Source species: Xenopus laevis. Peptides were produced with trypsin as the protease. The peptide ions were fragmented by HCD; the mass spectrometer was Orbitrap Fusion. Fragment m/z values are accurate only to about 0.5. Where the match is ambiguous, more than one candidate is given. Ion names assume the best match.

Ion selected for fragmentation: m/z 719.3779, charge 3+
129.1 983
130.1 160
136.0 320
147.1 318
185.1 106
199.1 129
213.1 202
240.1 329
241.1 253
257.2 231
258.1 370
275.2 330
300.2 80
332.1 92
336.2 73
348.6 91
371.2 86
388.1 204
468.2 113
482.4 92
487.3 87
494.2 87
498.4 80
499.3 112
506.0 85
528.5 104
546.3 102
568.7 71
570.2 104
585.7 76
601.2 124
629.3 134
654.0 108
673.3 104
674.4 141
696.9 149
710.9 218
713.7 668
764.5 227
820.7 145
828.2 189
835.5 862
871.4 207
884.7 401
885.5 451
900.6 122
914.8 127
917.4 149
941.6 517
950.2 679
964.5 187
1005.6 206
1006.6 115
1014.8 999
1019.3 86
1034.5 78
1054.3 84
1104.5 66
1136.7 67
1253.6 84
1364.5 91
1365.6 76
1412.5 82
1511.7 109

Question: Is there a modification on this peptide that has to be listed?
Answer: No reportable modification.

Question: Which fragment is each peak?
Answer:
147.1: y1
275.2: y2
388.1: y3
487.3: y4
917.4: y8
764.5: y14²⁺
820.7: y15²⁺
885.5: y16²⁺
950.2: y17²⁺
1014.8: y18²⁺
258.1: b2
828.2: b7
835.5: b15²⁺
884.7: b16²⁺
941.6: b17²⁺
129.1: y1-H2O
257.2: y2-H2O
371.2: y3-NH3
240.1: b2-H2O
871.4: a8
629.3: b5 or y11²⁺
1005.6: b18²⁺ or y18-H2O²⁺
713.7: prec-H2O³⁺

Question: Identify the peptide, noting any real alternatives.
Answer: KEEELQAALARGDEEVLQK
ID confidence: confident, 99%

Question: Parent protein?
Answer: Myosin, heavy chain 10, Non-muscle S homeolog isoform X1 (myh10.S, A0A1L8EN71), residues 1104 to 1122; it is shared, with other genes numbering 2.

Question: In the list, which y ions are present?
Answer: y1, y2, y3, y4, y8, y14, y15, y16, y17 and y18.

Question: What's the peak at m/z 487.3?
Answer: m/z 487.3 is y4: the last 4 residues (VLQK), charge 1+.